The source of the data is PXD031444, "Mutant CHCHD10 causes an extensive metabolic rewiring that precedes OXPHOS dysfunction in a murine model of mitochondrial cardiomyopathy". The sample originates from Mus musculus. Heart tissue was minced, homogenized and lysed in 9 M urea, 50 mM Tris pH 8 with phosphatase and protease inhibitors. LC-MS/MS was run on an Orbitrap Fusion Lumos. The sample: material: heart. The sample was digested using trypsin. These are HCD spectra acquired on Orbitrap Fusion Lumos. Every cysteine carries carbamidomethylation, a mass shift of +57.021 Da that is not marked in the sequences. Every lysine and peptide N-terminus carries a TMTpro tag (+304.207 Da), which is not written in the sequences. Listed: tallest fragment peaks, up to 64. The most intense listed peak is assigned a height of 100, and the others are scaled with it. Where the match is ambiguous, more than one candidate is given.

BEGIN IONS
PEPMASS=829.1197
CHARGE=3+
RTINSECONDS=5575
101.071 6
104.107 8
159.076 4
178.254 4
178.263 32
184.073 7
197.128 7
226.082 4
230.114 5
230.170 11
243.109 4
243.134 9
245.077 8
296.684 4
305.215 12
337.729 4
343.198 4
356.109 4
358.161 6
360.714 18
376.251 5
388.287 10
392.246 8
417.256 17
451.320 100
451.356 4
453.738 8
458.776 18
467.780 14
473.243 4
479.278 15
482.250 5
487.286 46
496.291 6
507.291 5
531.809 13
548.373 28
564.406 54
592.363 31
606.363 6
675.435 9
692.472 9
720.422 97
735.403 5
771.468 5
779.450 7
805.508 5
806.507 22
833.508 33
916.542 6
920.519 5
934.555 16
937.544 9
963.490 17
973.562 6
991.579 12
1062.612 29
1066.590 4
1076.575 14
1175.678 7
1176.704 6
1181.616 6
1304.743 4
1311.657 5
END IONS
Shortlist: {"SSIQITGALEDQ[+0.9840]MNQLK": "high"}
Modified residues: deamidation on Q12 | Elemental formula: C94[13C]14H183N23[15N]4O36S | Theoretical neutral mass: 2484.3391 Da | Error: -0.7 ppm | Bond coverage: 14 of 16 | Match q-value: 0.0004 | Organism: Mus musculus | Measured neutral mass: 2484.337 Da
Identified fragments:
mz,ion
101.071,Imm-Q
159.076,int. TG
230.114,int. TGA
243.109,int. NQ
243.134,int. LE
245.077,int. ED
305.215,whole tag
343.198,int. QIT
358.161,int. LED
392.246,b1
451.320,y1
479.278,b2
564.406,y2
592.363,b3
675.435,y3-NH3
720.422,b4
805.508,a5
806.507,y4
833.508,b5
916.542,b6-H2O
920.519,y5-NH3
934.555,b6
937.544,y5
973.562,b7-H2O
991.579,b7
1062.612,b8
1066.590,y6
1181.616,y7
1304.743,b10